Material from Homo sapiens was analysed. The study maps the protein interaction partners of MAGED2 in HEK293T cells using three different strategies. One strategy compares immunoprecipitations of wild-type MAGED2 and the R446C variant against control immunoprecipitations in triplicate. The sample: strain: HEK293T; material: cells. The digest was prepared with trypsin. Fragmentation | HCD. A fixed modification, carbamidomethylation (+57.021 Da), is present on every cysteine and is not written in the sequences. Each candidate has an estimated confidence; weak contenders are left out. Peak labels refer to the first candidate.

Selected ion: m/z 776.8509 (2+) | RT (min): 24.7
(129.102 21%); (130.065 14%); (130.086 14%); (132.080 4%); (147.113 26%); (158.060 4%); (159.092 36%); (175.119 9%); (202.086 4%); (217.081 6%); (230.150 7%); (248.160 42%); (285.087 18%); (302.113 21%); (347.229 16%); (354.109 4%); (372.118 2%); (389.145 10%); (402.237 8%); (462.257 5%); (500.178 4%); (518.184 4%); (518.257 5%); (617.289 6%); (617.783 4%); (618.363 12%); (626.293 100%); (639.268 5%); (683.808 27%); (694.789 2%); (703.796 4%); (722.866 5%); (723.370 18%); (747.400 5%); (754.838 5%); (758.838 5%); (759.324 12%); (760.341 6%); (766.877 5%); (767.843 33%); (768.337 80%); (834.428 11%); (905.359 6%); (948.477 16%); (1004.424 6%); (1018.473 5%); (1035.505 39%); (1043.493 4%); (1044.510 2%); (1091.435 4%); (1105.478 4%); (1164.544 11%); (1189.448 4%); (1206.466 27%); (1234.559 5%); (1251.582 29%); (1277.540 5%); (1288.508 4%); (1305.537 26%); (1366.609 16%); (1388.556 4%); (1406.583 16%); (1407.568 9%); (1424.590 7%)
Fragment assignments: 147.113 = y1 +K, 248.160 = y2 +T, 347.229 = y3 +V, 462.257 = y4 +D, 618.363 = y5 +R, 747.400 = y6 +E, 834.428 = y7 +S, 948.477 = y8 +N, 1035.505 = y9 +S, 518.257 = y9^2, 1164.544 = y10 +E, 1251.582 = y11 +S, 626.293 = y11^2, 1366.609 = y12 +D, 683.808 = y12^2, 302.113 = b2 +WD, 389.145 = b3 +S, 518.184 = b4 +E, 1091.435 = b9, 1206.466 = b10 +D, 1305.537 = b11 +V, 1406.583 = b12 +T, 703.796 = b12^2, 129.102 = y1-H2O, 130.086 = y1-NH3, 230.150 = y2-H2O, 1018.473 = y9-NH3, 1234.559 = y11-NH3, 617.289 = y11-H2O^2, 617.783 = y11-NH3^2, 500.178 = b4-H2O, 1189.448 = b10-NH3, 1288.508 = b11-NH3, 694.789 = b12-H2O^2, 1277.540 = a11, 767.843 = parent-H2O^2, 768.337 = parent-NH3^2, 217.081 = SE internal, 159.092 = immonium W
Candidate: WDSESNSERDVTK (prob. 99%)
PTMs: none | Theoretical neutral mass: 1551.6801 Da | Mass error: +4.6 ppm | Explained intensity: 80% | Cleavages seen: 12 of 12 | Protein match: NK-tumor recognition protein (NKTR, P30414) | Protein positions: 885-897 | Taxon: Homo sapiens | Neutral mass: 1551.687 Da